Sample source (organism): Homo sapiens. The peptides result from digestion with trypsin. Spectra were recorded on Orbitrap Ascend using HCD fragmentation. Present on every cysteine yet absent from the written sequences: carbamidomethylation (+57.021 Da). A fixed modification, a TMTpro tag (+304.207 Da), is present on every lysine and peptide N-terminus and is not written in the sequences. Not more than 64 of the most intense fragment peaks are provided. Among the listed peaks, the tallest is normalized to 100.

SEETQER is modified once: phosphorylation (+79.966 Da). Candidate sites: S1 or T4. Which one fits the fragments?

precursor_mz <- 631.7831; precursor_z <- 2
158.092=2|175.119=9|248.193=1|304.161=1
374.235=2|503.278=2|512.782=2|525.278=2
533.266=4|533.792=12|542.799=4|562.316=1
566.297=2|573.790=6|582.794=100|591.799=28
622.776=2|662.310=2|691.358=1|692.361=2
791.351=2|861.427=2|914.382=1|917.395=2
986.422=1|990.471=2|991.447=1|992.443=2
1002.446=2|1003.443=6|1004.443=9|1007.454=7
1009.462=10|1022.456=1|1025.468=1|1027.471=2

The peptide is S[Phospho]EETQER, with the modification on S1. When tested against y4 at 533.266, y5 at 662.310 and y6 at 791.351, the placement at S1 holds and the placement at T4 does not.

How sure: 99%
Explained peaks:
- 582.794: parent-H3PO4(2+)
- 175.119: y1
- 533.266: y4
- 622.776: parent-H2O(2+)
- 791.351: y6
- 662.310: y5
- 990.471: b6-H3PO4
- 158.092: y1-NH3
- 861.427: b5-H3PO4
- 503.278: b2-H3PO4
- 304.161: y2